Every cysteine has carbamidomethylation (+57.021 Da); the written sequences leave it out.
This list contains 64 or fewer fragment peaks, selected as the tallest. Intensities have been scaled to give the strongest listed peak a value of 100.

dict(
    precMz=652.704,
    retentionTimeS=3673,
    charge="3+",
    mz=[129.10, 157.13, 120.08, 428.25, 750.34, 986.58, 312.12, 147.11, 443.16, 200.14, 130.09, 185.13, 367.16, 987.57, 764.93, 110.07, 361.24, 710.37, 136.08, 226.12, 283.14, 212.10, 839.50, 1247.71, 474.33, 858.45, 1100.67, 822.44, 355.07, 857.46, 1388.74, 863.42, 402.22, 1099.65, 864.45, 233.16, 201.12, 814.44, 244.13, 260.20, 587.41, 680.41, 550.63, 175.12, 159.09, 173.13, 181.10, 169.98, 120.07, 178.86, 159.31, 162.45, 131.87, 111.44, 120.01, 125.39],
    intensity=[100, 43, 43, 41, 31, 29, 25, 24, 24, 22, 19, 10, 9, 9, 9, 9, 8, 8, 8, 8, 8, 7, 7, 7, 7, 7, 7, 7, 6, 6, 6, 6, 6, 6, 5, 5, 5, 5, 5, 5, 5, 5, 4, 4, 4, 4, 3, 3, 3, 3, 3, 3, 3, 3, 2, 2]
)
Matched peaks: imm(H) = 110.07, imm(F) = 120.08, y1-H2O = 129.10, y1-NH3 = 130.09, y1 = 147.11, a2 = 157.13, b2 = 185.13, internal PN = 212.10, internal KD = 244.13, y2 = 260.20, internal PNA = 283.14, y3 = 361.24, b4 = 428.25, y4 = 474.33, y5 = 587.41, y13++ = 764.93, y14++ = 822.44, y7 = 839.50, b8 = 857.46, y9 = 1099.65
Proposed sequence: ALKDPNAFLFDHLLTLK (0.99)
PTMs: none
Chemical formula: C93H146N22O24
Monoisotopic mass: 1955.0880 Da
Explained intensity: 56%
Bond coverage: 10 of 16
Residues the ladder does not order: A1-L2, P5-F8, L9-F10, D11-H12

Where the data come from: Sample source (organism): Homo sapiens. The proteins underwent trypsin digestion. Fragment ions were generated by HCD.